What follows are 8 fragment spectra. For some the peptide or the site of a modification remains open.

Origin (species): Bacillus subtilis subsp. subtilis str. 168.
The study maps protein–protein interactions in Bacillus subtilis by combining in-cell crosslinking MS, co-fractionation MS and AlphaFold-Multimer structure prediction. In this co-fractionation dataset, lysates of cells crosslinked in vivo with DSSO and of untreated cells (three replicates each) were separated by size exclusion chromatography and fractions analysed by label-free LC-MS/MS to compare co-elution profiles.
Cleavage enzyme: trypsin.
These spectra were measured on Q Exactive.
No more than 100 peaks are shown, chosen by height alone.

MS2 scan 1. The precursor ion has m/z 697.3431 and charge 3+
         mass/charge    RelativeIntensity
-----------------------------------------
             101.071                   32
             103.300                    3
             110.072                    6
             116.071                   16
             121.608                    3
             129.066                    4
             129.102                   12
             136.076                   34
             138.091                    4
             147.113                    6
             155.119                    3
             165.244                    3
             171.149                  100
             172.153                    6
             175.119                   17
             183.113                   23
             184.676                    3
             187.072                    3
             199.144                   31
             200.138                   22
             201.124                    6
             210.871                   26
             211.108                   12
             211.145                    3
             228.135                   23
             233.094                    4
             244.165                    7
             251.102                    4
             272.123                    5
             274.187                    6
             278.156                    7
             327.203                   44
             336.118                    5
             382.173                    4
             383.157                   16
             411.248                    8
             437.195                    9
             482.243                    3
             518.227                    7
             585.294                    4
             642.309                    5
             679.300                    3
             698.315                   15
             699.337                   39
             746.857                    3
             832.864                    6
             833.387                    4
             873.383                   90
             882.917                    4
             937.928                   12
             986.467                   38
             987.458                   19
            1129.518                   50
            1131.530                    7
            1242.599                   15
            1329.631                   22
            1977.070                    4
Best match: VVQVGDYSLE[+14.0157]LC[+71.0371]GGC[+71.0371]HVR
Confidence: 40%
Next best: -
Peak identities: 175.119 y1, 274.187 y2, 411.248 y3, 585.294 y4, 642.309 y5, 699.337 y6, 873.383 y7, 437.195 y7++, 986.467 y8, 1129.518 y9, 1242.599 y10, 1329.631 y11, 746.857 y12++, 199.144 b2, 327.203 b3, 937.928 y16-NH3++, 987.458 y17-NH3++, 171.149 a2, 183.113 int(SL-H2O), 200.138 int(VQ-CO), 201.124 int(SL), 228.135 int(VQ), 233.094 int(YS-H2O), 251.102 int(YS), 272.123 int(VGD), 336.118 int(GDY), 101.071 imm(Q), 110.072 imm(H), 136.076 imm(Y), 172.153 a2 M+1

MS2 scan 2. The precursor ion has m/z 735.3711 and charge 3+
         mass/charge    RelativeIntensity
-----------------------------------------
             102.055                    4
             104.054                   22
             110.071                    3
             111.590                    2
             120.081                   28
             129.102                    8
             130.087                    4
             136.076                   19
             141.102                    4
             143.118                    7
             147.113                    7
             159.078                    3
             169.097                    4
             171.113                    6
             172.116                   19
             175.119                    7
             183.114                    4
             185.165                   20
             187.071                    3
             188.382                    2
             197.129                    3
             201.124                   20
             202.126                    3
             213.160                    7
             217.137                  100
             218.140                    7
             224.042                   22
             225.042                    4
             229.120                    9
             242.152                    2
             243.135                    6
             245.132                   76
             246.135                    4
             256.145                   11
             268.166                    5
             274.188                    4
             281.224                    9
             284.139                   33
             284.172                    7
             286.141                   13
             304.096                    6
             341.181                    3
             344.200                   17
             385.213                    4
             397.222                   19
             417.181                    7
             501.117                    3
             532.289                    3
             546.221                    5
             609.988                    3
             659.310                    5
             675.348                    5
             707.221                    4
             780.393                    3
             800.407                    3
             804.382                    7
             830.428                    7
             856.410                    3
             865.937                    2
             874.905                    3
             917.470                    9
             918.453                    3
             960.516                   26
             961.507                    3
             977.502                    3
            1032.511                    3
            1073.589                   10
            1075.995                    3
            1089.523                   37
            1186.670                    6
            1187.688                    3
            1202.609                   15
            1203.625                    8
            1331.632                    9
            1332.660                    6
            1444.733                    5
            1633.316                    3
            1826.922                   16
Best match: MLVLGDMLELGDLEE(+14.02)TFHK
Confidence: 85%
Next best: -
PTMs: methylation on E15; Mass error: +0.4 ppm; Matched intensity: 59%
Peak identities: 147.113 y1, 284.172 y2, 532.289 y4, 675.348 y5, 804.382 y6, 917.470 y7, 1032.511 y8, 1089.523 y9, 1202.609 y10, 1444.733 y12, 245.132 b2, 344.200 b3, 129.102 y1-H2O, 130.087 y1-NH3, 217.137 a2, 143.118 int(LG-CO), 171.113 int(LG), 185.165 int(LV-CO), 201.124 int(DL-CO), 213.160 int(LV), 229.120 int(DL), 243.135 int(LE), 286.141 int(LGD), 304.096 int(GDM), 417.181 int(LGDM), 102.055 imm(E), 104.054 imm(M), 110.071 imm(H), 120.081 imm(F), 202.126 int(DL-CO) M+1, 218.140 a2 M+1, 246.135 b2 M+1

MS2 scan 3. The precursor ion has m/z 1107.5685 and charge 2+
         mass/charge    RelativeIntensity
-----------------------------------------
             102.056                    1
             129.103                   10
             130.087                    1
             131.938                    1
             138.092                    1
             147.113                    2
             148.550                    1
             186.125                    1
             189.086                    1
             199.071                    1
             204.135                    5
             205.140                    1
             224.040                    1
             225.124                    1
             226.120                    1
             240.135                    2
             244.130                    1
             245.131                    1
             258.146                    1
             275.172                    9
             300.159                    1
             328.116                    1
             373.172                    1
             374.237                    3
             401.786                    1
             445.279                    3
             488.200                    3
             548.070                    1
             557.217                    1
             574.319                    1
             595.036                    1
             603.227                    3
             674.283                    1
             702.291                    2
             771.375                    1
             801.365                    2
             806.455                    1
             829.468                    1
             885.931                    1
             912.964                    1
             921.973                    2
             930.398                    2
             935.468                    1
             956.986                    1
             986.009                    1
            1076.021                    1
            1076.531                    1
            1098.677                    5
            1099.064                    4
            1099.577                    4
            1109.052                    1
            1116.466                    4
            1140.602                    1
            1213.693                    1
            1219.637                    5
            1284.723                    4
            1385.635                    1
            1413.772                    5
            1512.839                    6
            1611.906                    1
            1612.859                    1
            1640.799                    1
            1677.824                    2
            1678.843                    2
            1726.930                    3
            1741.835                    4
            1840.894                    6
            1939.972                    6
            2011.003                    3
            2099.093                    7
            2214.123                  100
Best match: DKEDDVVEADIRGVVEAVAGK
Confidence: 90%
Next best: -
PTMs: none; Mass error: +2.2 ppm; Matched intensity: 84%
Peak identities: 147.113 y1, 204.135 y2, 275.172 y3, 374.237 y4, 445.279 y5, 574.319 y6, 829.468 y9, 1098.677 y11, 1213.693 y12, 1284.723 y13, 1413.772 y14, 1512.839 y15, 1611.906 y16, 806.455 y16++, 1726.930 y17, 986.009 y19++, 2099.093 y20, 244.130 b2, 373.172 b3, 488.200 b4, 603.227 b5, 702.291 b6, 801.365 b7, 930.398 b8, 1116.466 b10, 771.375 b14++, 1640.799 b15, 1840.894 b17, 1939.972 b18, 2011.003 b19, 129.103 y1-H2O, 130.087 y1-NH3, 186.125 y2-H2O, 258.146 y3-NH3, 912.964 y18-NH3++, 226.120 b2-H2O, 1099.064 p-NH3++, 2214.123 p, 102.056 imm(E), 205.140 y2 M+1

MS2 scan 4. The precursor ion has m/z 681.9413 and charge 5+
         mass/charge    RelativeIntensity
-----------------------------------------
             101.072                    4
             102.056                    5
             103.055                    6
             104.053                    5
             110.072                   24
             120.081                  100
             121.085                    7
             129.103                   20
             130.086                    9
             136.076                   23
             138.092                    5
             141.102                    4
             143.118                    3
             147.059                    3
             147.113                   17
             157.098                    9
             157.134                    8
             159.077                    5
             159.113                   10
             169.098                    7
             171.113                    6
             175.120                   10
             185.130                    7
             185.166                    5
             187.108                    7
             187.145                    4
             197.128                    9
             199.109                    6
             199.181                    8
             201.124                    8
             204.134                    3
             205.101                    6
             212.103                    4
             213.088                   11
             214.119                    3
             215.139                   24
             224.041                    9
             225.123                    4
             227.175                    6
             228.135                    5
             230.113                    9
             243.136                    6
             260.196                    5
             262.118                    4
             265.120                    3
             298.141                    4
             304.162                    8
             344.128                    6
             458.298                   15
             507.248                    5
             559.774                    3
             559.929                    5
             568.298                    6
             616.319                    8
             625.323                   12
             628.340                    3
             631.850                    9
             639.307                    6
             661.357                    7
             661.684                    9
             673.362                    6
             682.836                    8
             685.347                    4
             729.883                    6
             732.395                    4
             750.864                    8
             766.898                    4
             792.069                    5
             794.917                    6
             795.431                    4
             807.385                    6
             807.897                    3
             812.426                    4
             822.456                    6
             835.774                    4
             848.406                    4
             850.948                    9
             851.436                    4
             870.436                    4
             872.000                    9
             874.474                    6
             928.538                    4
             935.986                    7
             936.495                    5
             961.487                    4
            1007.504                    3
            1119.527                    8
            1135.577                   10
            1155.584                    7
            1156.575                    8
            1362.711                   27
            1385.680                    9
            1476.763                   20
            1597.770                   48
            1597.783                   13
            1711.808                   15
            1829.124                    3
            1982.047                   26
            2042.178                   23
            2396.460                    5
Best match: EIE(+14.02)ADKHDAIILNFANPDMVGHSGMVEPTIK
Confidence: 40%
Next best: EIEAD(+14.02)KHDAIILNFANPDMVGHSGMVEPTIK 20%; EIEADKHD(+14.02)AIILNFANPDMVGHSGMVEPTIK 20%
The site of the modification is ambiguous.
Peak identities (top candidate): 147.113 y1, 260.196 y2, 458.298 y4, 874.474 y8, 961.487 y9, 1155.584 y11, 1385.680 y13, 750.864 y14++, 1597.770 y15, 1711.808 y16, 1135.577 y21++, 1007.504 y28+++, 243.136 b2, 625.323 b11++, 1362.711 b12, 1476.763 b13, 812.426 b14++, 129.103 y1-H2O, 130.086 y1-NH3, 225.123 b2-H2O, 1119.527 b10-NH3, 559.774 b10-H2O++, 616.319 b11-H2O++, 673.362 b12-NH3++, 729.883 b13-H2O++, 102.056 a1, 215.139 a2, 157.098 int(VG), 157.134 int(AI-CO), 171.113 int(PT-CO), 185.130 int(AI), 199.109 int(PT), 199.181 int(II-CO), 212.103 int(NP), 213.088 int(PD), 227.175 int(II), 228.135 int(LN), 262.118 int(NF), 344.128 int(PDM), 104.053 imm(M), 110.072 imm(H), 120.081 imm(F), 121.085 imm(F) M+1

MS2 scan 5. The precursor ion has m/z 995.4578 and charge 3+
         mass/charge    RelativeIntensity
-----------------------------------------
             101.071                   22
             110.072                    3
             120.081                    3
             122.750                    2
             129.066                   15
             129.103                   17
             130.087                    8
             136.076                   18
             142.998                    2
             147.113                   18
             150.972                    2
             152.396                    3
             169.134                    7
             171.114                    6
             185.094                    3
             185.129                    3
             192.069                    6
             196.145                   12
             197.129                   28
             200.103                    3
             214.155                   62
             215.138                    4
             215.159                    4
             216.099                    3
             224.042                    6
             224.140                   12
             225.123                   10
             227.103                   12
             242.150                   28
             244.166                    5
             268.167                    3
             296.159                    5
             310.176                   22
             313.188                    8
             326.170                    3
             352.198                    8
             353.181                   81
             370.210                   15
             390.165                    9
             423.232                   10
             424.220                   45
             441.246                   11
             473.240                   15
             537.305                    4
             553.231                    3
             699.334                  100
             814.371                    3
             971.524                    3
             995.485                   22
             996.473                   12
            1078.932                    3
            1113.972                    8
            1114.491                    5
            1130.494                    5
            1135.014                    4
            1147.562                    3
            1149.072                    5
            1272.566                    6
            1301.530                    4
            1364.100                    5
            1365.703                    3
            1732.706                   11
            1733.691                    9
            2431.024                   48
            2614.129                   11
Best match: QIQALGFSYDW(+31.99)DREINTTDPEYYK
Confidence: 25%
Next best: -
Peak identities: 147.113 y1, 310.176 y2, 473.240 y3, 699.334 y5, 1130.494 y9, 1113.972 y17++, 2431.024 y19, 1272.566 y20++, 242.150 b2, 370.210 b3, 441.246 b4, 129.103 y1-H2O, 130.087 y1-NH3, 224.140 b2-H2O, 225.123 b2-NH3, 352.198 b3-H2O, 353.181 b3-NH3, 423.232 b4-H2O, 424.220 b4-NH3, 537.305 b5-NH3, 1135.014 b19-NH3++, 101.071 a1, 214.155 a2, 171.114 int(LG), 185.129 int(AL), 200.103 int(QA), 216.099 int(NT), 227.103 int(PE), 313.188 int(IQA), 390.165 int(PEY), 553.231 int(PEYY), 120.081 imm(F), 136.076 imm(Y), 215.159 a2 M+1

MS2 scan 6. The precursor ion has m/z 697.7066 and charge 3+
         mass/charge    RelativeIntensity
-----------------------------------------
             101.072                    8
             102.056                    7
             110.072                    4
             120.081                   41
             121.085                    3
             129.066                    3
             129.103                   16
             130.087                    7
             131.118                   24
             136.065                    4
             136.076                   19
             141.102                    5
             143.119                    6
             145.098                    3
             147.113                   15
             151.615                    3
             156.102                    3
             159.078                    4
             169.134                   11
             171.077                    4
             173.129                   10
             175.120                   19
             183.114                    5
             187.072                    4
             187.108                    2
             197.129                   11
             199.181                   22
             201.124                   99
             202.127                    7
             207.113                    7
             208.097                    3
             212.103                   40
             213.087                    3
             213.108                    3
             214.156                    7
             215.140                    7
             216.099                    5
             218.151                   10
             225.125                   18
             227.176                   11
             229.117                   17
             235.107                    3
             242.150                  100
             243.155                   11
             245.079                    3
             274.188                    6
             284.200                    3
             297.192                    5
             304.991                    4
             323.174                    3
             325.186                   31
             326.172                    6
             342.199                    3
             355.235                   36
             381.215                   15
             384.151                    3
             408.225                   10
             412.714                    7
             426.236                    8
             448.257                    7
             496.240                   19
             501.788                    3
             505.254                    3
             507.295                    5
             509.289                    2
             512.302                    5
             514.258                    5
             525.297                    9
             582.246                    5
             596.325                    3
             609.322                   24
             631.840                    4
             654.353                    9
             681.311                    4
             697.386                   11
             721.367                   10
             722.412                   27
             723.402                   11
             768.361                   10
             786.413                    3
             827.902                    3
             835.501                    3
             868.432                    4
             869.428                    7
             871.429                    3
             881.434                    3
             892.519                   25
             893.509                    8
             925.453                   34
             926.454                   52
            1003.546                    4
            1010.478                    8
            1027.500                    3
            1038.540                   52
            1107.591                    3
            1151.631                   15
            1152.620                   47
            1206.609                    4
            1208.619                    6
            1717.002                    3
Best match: DIPNITVETSQGLLIDYAK isolated at M+1
Confidence: 99%
Next best: -
PTMs: none; Matched intensity: 32%
Peak identities: 147.113 y1, 218.151 y2, 381.215 y3, 496.240 y4, 609.322 y5, 722.412 y6, 835.501 y7, 892.519 y8, 1107.591 y10, 229.117 b2, 326.172 b3, 654.353 b6, 129.103 y1-H2O, 130.087 y1-NH3, 1003.546 y9-NH3, 501.788 y9-H2O++, 596.325 y11-NH3++, 201.124 a2, 284.200 int(GLL), 325.186 int(IPN), 426.236 int(PNIT), 101.072 imm(Q), 102.056 imm(E), 136.076 imm(Y), 202.127 a2 M+1

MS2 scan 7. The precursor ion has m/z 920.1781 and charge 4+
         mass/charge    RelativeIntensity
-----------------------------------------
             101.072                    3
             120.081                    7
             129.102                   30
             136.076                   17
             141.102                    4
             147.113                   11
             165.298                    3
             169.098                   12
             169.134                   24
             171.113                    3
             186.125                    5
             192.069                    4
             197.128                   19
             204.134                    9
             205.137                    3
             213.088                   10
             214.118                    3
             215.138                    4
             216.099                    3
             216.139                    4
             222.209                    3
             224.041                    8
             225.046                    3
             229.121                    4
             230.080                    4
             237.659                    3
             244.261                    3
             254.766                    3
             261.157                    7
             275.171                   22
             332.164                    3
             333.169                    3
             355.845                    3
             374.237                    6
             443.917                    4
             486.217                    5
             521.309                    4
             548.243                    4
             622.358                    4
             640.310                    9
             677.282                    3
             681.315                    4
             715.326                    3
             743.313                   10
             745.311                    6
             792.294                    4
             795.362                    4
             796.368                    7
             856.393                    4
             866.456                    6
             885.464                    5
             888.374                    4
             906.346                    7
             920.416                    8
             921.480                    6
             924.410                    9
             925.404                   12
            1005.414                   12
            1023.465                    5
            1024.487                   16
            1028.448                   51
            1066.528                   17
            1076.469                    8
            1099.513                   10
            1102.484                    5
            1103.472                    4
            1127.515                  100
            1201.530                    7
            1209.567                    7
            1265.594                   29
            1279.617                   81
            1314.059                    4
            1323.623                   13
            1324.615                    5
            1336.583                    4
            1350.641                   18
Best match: GQYHAGEIDGVPVPAYTDEDNVAPDSNTE(+14.02)TFVAGK
Confidence: 35%
Next best: -
Peak identities: 147.113 y1, 204.134 y2, 275.171 y3, 374.237 y4, 521.309 y5, 261.157 y5++, 622.358 y6, 866.456 y8, 1279.617 y12, 640.310 y12++, 1350.641 y13, 486.217 b4, 743.313 b7, 856.393 b8, 1028.448 b10, 1127.515 b11, 1323.623 b13, 129.102 y1-H2O, 186.125 y2-H2O, 1099.513 a11, 141.102 int(PA-CO), 169.098 int(PA), 169.134 int(VP-CO), 171.113 int(VA), 197.128 int(VP), 213.088 int(PD), 214.118 int(NV), 216.099 int(NT), 677.282 int(PAYTDE), 101.072 imm(Q), 120.081 imm(F), 136.076 imm(Y), 205.137 y2 M+1

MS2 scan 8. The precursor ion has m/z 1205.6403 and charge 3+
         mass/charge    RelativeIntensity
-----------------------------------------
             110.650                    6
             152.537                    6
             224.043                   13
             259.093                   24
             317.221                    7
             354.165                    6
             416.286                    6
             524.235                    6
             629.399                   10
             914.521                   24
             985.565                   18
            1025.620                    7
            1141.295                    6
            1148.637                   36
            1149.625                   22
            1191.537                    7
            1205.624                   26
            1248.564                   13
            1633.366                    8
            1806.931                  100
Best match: GIKRYGSAFVPMDEALAQVVIDLSNRPHLEMR isolated at M+2
Confidence: 40%
Next best: -
Peak identities: 1806.931 b17